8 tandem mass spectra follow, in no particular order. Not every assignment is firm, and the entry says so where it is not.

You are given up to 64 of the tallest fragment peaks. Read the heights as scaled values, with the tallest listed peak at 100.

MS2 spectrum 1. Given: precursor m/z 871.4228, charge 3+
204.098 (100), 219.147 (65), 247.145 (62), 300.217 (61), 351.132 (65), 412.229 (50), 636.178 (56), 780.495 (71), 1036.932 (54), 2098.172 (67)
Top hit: FVLGEGIEKKEEDFAAEVAAQM[+15.9949]GQ (prob. 0.60)
Precursor neutral mass: 2611.247 Da
Ions assigned:
y2 204.098
y3 351.132
b2 247.145
a2 219.147

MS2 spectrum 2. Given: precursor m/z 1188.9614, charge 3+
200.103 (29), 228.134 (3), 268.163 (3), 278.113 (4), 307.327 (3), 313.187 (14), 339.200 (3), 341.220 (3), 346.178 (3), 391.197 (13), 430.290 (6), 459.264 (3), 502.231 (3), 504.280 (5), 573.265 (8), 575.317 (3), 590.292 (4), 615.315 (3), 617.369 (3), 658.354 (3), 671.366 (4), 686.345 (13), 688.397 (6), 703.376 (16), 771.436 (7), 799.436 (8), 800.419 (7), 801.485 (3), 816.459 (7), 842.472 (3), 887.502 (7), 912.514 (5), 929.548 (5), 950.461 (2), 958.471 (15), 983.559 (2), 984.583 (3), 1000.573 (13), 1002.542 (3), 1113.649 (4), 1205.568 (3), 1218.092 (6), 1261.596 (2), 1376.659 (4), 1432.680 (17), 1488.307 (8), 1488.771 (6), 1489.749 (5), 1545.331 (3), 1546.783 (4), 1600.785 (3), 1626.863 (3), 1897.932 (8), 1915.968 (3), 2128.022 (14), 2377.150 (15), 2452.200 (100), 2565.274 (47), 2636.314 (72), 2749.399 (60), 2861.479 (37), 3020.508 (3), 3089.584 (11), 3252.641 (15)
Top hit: AQIYNLLLALPNLPDQSTPVGTNETENVEVRR (prob. 0.90)
Monoisotopic mass: 3563.8584 Da
Explained intensity: 77%
Precursor neutral mass: 3563.862 Da
Order taken from the database: A1-Q2, P11-L13, P14-D15, Q16-T18, P19-E24, T25-E29, V30-R32
Ions assigned:
y3 430.290
y8 1002.542
y14^2+ 800.419
y17 1915.968
y17^2+ 958.471
y19 2128.022
y22 2452.200
y23 2565.274
y24 2636.314
y25 2749.399
y27^2+ 1488.307
y28 3089.584
y28^2+ 1545.331
y29 3252.641
y29^2+ 1626.863
b2 200.103
b3 313.187
b5 590.292
b6 703.376
b7 816.459
b8 929.548
b9 1000.573
b10 1113.649
y17-H2O 1897.932
y22-NH3^2+ 1218.092
b5-NH3 573.265
b6-NH3 686.345
b7-NH3 799.436
b8-NH3 912.514
b9-NH3 983.559
internal NL 228.134
internal YN 278.113
internal NLL 341.220
internal IYN 391.197
internal IYNL 504.280

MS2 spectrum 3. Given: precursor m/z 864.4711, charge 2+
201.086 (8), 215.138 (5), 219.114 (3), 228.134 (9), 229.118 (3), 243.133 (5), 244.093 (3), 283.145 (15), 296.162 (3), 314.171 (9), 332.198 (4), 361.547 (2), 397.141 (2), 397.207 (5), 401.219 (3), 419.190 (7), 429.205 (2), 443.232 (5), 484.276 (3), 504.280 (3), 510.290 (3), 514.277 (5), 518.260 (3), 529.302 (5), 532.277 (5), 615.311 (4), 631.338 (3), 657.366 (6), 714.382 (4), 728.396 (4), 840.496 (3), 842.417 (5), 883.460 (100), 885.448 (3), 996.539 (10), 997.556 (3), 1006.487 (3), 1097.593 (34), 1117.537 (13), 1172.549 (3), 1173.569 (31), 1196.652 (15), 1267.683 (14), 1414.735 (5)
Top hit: unidentified
Precursor neutral mass: 1726.928 Da

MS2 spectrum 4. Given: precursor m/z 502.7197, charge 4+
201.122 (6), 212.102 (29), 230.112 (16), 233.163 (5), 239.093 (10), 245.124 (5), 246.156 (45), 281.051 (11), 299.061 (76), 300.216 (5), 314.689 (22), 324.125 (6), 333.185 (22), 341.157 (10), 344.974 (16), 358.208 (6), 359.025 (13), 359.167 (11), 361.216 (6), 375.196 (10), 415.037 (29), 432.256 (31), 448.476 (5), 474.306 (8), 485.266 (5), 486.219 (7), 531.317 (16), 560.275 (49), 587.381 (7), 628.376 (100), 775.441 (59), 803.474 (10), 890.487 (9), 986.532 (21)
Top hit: none found
Precursor neutral mass: 2006.850 Da

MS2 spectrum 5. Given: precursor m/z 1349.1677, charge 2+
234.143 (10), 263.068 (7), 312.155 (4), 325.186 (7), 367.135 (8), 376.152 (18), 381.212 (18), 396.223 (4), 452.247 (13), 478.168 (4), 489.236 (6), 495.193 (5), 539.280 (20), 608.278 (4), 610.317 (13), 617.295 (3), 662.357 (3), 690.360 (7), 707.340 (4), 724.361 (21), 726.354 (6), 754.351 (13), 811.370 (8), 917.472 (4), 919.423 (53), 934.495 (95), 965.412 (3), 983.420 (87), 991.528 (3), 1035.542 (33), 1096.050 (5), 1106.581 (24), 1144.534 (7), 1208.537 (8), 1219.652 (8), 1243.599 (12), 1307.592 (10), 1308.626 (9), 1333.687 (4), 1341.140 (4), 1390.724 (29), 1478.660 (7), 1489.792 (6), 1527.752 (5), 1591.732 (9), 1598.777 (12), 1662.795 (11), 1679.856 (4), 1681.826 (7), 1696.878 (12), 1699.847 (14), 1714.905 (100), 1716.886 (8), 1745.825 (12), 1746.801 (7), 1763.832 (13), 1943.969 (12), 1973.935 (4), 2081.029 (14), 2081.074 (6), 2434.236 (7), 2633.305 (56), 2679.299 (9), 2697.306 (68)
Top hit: M[+15.9949]DIIQHGGDPQVGNLATPINASAFSK (prob. 0.99)
Monoisotopic mass: 2696.3228 Da
Explained intensity: 84%
Precursor neutral mass: 2696.321 Da
Order taken from the database: M1-D2, G8-D9, P10-Q11, G13-N14, P18-I19, S25-K26
Ions assigned:
y2 234.143
y3 381.212
y4 452.247
y5 539.280
y6 610.317
y7 724.361
y9 934.495
y10 1035.542
y11 1106.581
y12 1219.652
y14 1390.724
y15 1489.792
y17 1714.905
y20 1943.969
y21 2081.029
b2 263.068
b3 376.152
b4 489.236
b5 617.295
b6 754.351
b7 811.370
b9 983.420
b11 1208.537
b12 1307.592
b14 1478.660
b15 1591.732
b16 1662.795
b17 1763.832
y9-NH3 917.472
y17-H2O 1696.878
y22-H2O^2+ 1096.050
b3-CH4SO 312.155
b9-CH4SO 919.423
b9-H2O 965.412
b11-CH4SO 1144.534
b12-CH4SO 1243.599
b15-CH4SO 1527.752
b16-CH4SO 1598.777
b17-H2O 1745.825
b17-NH3 1746.801
a6 726.354
parent 2697.306
internal PQV 325.186
internal HGGD 367.135
internal PINA 396.223

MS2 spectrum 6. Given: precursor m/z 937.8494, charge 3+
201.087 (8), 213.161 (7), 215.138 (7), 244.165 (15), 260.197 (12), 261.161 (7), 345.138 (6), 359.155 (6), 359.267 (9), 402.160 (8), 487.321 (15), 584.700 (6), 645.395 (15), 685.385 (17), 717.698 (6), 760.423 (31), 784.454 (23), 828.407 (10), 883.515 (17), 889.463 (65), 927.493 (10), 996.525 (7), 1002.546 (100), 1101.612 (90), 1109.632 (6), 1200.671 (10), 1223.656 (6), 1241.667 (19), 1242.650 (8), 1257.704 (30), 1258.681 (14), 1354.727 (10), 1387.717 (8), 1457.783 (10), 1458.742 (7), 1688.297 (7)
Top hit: VKENTLVVAGTEIAEGVVIEDSAQVLK (prob. 0.99)
Monoisotopic mass: 2810.5277 Da
Explained intensity: 83%
Precursor neutral mass: 2810.526 Da
Order taken from the database: V1-L6, A9-E12, A14-E15, S22-A23, L26-K27
Ions assigned:
y2 260.197
y3 359.267
y4 487.321
y4^2+ 244.165
y6 645.395
y7 760.423
y8 889.463
y9 1002.546
y10 1101.612
y11 1200.671
y12 1257.704
y14 1457.783
b6 685.385
b7 784.454
b8 883.515
b12 1241.667
b12-H2O 1223.656
internal AE 201.087
internal LV 213.161
internal TL 215.138
internal ENT 345.138
internal AGTE 359.155
internal DSAQ 402.160

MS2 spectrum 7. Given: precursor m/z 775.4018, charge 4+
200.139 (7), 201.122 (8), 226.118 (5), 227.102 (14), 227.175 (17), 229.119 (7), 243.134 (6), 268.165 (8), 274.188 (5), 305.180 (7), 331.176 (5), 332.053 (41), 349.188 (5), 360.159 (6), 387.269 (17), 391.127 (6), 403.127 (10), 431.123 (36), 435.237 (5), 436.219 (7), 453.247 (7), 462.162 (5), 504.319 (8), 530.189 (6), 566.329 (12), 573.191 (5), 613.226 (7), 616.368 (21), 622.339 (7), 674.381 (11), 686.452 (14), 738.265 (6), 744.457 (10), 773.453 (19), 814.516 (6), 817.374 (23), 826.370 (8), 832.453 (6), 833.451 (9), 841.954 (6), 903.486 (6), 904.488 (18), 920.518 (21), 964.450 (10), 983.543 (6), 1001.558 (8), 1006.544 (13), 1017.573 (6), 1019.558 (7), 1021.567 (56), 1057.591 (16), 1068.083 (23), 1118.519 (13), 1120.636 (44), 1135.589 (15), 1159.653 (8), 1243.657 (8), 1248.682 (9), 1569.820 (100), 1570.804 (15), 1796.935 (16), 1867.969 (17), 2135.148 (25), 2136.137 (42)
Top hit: LIEANM[+15.9949]EFPGLANIPSHLEFDKPTLTGK (prob. 0.99)
Monoisotopic mass: 3097.5794 Da
Explained intensity: 47%
Precursor neutral mass: 3097.578 Da
Order taken from the database: E3-E7, P15-H17, F20-D21, P23-L25, T26-K28
Ions assigned:
y3 305.180
y6 616.368
y7 744.457
y9 1006.544
y10 1135.589
y11 1248.682
y14 1569.820
y15^2+ 841.954
y16 1796.935
y17 1867.969
y19^2+ 1019.558
y20 2135.148
y20^2+ 1068.083
b2 227.175
b7 817.374
b8 964.450
b10 1118.519
y4-NH3^2+ 201.122
y15-NH3^2+ 833.451
internal PGL 268.165
internal NM[+15.9949]E 391.127
internal IPSH 435.237
internal PGLAN 453.247
internal EANM[+15.9949] 462.162
internal PGLANI 566.329
y20 isotope 2136.137

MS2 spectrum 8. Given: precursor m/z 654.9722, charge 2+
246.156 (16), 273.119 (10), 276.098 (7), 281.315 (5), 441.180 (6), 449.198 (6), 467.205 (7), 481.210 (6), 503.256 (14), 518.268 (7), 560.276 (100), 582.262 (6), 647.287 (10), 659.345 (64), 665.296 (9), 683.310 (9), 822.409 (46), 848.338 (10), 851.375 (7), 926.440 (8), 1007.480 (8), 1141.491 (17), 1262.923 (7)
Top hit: unknown
Precursor neutral mass: 1307.930 Da

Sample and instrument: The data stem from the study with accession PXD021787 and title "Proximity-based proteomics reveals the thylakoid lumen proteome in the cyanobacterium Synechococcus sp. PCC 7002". The study covers Synechococcus sp. and Picosynechococcus sp. PCC 7002. Digestion protease: trypsin. Data were collected on Q Exactive HF-X. Fragment m/z values are singly charged equivalents where a charge could be assigned, and as recorded otherwise.